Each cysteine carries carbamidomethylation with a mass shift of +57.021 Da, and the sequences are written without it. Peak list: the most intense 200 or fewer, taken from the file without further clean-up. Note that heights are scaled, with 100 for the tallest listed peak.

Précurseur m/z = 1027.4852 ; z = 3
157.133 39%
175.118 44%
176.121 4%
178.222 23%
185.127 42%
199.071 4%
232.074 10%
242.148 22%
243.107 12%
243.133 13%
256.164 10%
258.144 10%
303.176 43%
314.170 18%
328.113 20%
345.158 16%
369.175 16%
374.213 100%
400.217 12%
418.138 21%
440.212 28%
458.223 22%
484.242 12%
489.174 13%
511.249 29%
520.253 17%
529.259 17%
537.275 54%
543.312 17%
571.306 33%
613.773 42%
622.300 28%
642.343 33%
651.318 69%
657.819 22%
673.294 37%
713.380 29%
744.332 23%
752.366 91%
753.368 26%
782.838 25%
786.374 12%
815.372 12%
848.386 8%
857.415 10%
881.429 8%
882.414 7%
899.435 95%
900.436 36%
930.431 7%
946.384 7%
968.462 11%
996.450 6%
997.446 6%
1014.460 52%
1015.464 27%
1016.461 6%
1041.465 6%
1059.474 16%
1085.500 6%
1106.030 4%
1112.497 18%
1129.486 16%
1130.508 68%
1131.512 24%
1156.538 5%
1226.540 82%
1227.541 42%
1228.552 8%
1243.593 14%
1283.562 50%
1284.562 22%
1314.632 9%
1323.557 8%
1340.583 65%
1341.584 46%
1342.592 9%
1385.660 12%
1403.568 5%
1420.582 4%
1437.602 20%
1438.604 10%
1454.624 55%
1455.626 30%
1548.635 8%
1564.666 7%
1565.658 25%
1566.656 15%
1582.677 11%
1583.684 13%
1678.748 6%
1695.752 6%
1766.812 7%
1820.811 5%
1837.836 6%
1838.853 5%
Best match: ALESGLAAGECAIAALQNGGPDDFTNYAQR
Confidence in the match: 99%
PTMs: only the fixed ones; Formula: C130H202N38O47S; Theoretical neutral mass: 3079.4305 Da; Bonds covered: 25 of 29; Protein's organism: Mycolicibacterium smegmatis; Measured neutral mass: 3079.434 Da
Fragment annotation:
* 374.21 = y3
* 899.44 = b10
* 752.37 = y6
* 1226.54 = y10
* 651.32 = y5
* 1130.51 = b12
* 1340.58 = y12
* 1454.62 = y13
* 537.28 = y4
* 1014.46 = y8
* 1283.56 = y11
* 1341.58 = y12 M+1
* 175.12 = y1
* 303.18 = y2
* 613.77 = y10++
* 1227.54 = y10 M+1
* 185.13 = b2
* 157.13 = a2
* 900.44 = b10 M+1
* 571.31 = b6
* 642.34 = b7
* 1455.63 = y13 M+1
* 713.38 = b8
* 440.21 = b5-H2O
* 1015.46 = y8 M+1
* 753.37 = y6 M+1
* 1565.66 = y14-NH3
* 782.84 = y14-H2O++
* 1131.51 = b12 M+1
* 242.15 = internal LQ
* 1284.56 = y11 M+1
* 458.22 = b5
* 418.14 = internal AGEC
* 1437.60 = y13-NH3
* 328.11 = internal PDD
* 314.17 = b3
* 1112.50 = b12-H2O
* 543.31 = a6
* 520.25 = y4-NH3
* 345.16 = internal CAI
* 1059.47 = b11
* 1129.49 = y9
* 1566.66 = y14-NH3 M+1
* 1243.59 = b13
* 1583.68 = y14 M+1
* 243.13 = internal LE
* 1385.66 = b15
* 243.11 = internal QN
* 1582.68 = y14
* 258.14 = internal SGL
* 232.07 = internal CA
* 256.16 = internal LAA
* 1438.60 = y13-NH3 M+1
* 1342.59 = y12 M+2
* 1314.63 = b14
* 1323.56 = y12-NH3
* 848.39 = y15++
* 1228.55 = y10 M+2
* 881.43 = b10-H2O
* 882.41 = y7-NH3
* 1564.67 = y14-H2O
* 1766.81 = y16
* 1041.47 = b11-H2O
* 997.45 = y8-H2O M+1
* 1837.84 = y17
* 1678.75 = y15-NH3
* 996.45 = y8-H2O
* 1016.46 = y8 M+2
* 1695.75 = y15
* 1838.85 = y17 M+1
* 1820.81 = y17-NH3
* 176.12 = y1 M+1

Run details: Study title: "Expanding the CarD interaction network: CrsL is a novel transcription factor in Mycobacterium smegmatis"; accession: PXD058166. Organism: Mycolicibacterium smegmatis. Experimental condition: material: cells; genotype: ApeB-FLAG; treatment: anhydrotetracycline induction; dose: 10 ng/mL anhydrotetracycline; time: stationary phase (24 h); medium: Middlebrook 7H9 with 0.2% glycerol and 0.05% Tween 80; extract: anti-FLAG immunoprecipitation eluate. The peptides result from digestion with trypsin. Peptides were fragmented with HCD and the spectra were recorded on Orbitrap Fusion Lumos.